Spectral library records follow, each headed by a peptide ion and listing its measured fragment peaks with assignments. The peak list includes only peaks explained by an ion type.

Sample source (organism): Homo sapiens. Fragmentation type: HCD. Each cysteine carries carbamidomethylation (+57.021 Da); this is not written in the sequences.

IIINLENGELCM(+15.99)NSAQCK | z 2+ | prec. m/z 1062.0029
m/z:129.102 h:186 id:y1-H2O
m/z:199.181 h:843 id:a2
m/z:200.139 h:232 id:internal-IN-CO
m/z:227.176 h:1000 id:b2
m/z:228.134 h:684 id:internal-IN
m/z:307.143 h:340 id:y2
m/z:340.260 h:170 id:b3
m/z:341.219 h:616 id:internal-IIN
m/z:357.177 h:187 id:internal-NLE
m/z:435.201 h:180 id:y3
m/z:454.303 h:476 id:b4
m/z:470.262 h:163 id:internal-INLE
m/z:506.240 h:190 id:y4
m/z:567.388 h:182 id:b5
m/z:593.272 h:276 id:y5
m/z:707.313 h:221 id:y6
m/z:854.351 h:204 id:y7
m/z:950.385 h:216 id:y8-CH4SO
m/z:1014.380 h:382 id:y8
m/z:1127.464 h:293 id:y9
m/z:1249.525 h:230 id:y11-CH4SO
m/z:1313.527 h:354 id:y11
m/z:1363.571 h:245 id:y12-CH4SO
m/z:1427.569 h:238 id:y12
m/z:1492.617 h:211 id:y13-CH4SO
m/z:1556.613 h:255 id:y13
m/z:1719.740 h:147 id:y15-CH4SO
Assignment confidence: confident

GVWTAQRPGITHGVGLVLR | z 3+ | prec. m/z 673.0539
m/z:110.072 h:140 id:immonium H
m/z:129.103 h:505 id:a2
m/z:157.098 h:124 id:b2
m/z:159.092 h:1000 id:immonium W
m/z:175.120 h:197 id:y1
m/z:215.140 h:144 id:internal-IT
m/z:343.176 h:135 id:b3
m/z:425.768 h:279 id:y8²⁺
m/z:476.294 h:130 id:y9²⁺
m/z:497.255 h:141 id:b5-H2O
m/z:557.379 h:430 id:y5
m/z:621.025 h:608 id:y17³⁺
m/z:621.360 h:874 id:y17³⁺+i
m/z:656.447 h:190 id:y6
m/z:667.052 h:133 id:p-H2O³⁺
m/z:667.383 h:231 id:p-NH3³⁺
m/z:681.360 h:135 id:b13²⁺
m/z:687.923 h:144 id:y13²⁺
m/z:713.469 h:782 id:y7
m/z:751.954 h:269 id:y14²⁺
m/z:787.470 h:499 id:y15²⁺
m/z:787.972 h:612 id:y15²⁺+i
m/z:799.418 h:155 id:b7
m/z:837.994 h:986 id:y16²⁺
m/z:850.528 h:179 id:y8
m/z:931.036 h:404 id:y17²⁺
m/z:931.535 h:658 id:y17²⁺+i
m/z:1167.625 h:155 id:b11
Assignment confidence: confident

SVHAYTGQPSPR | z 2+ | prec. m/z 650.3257
m/z:159.113 h:99 id:a2
m/z:175.119 h:129 id:y1
m/z:181.109 h:84 id:internal-HA-CO
m/z:209.103 h:262 id:internal-HA
m/z:237.135 h:29 id:internal-VH
m/z:255.145 h:106 id:y2-NH3
m/z:272.172 h:60 id:y2
m/z:306.156 h:193 id:b3-H2O
m/z:324.167 h:434 id:b3
m/z:372.167 h:50 id:internal-HAY
m/z:395.204 h:189 id:b4
m/z:439.230 h:75 id:y4-NH3
m/z:456.256 h:129 id:y4
m/z:548.270 h:87 id:y10-H2O²⁺
m/z:557.275 h:474 id:y10²⁺
m/z:558.265 h:29 id:b5
m/z:641.337 h:162 id:y6
m/z:742.384 h:327 id:y7
m/z:905.448 h:823 id:y8
m/z:976.485 h:1000 id:y9
m/z:1113.543 h:149 id:y10
Assignment confidence: confident